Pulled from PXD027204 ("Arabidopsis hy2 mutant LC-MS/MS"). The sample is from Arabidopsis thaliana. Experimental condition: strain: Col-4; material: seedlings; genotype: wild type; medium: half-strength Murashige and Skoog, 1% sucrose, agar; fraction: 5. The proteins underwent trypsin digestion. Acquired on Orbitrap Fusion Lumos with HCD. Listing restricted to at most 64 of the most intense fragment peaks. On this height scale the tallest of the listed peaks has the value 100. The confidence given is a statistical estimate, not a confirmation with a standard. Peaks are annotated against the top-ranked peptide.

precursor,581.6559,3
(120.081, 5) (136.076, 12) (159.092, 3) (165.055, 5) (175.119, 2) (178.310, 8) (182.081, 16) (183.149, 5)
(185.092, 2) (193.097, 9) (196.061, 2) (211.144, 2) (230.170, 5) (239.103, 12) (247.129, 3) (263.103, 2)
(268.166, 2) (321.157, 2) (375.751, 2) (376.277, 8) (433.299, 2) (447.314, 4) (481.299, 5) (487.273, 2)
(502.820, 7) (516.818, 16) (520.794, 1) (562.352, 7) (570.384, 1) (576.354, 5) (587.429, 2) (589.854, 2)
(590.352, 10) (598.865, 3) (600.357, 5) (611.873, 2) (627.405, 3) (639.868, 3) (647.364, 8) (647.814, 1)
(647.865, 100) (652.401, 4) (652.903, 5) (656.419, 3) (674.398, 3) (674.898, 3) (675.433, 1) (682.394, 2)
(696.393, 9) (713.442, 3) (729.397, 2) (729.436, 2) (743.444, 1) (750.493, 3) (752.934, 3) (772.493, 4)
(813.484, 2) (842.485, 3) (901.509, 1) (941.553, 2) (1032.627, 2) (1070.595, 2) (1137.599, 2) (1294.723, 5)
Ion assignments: 182.081 is y1 +Y | 239.103 is y2 +G | 587.429 is b1 +(+229.16)-K(+229.16) | 750.493 is b2 +Y | 375.751 is b2(2+) | 481.299 is b5(2+) +PGG | 1032.627 is b6 +A | 516.818 is b6(2+) | 590.352 is b7(2+) +F | 1294.723 is b8 +D | 647.865 is b8(2+) | 696.393 is b9(2+) +P | 752.934 is b10(2+) +L | 183.149 is internal-PL-28 | 211.144 is internal-PL | 263.103 is internal-FD | 268.166 is internal-PLG | 120.081 is immonium F | 136.076 is immonium Y | 230.170 is cleaved tag
Shortlist: {"(+229.16)-K(+229.16)YPGGAFDPLGY": 0.99}
Calculated monoisotopic mass: 1741.9445 Da; Error: +0.8 ppm; Backbone bonds with an ion: 9 of 11; Measured neutral mass: 1741.946 Da; Specificity: one end was not made by the enzyme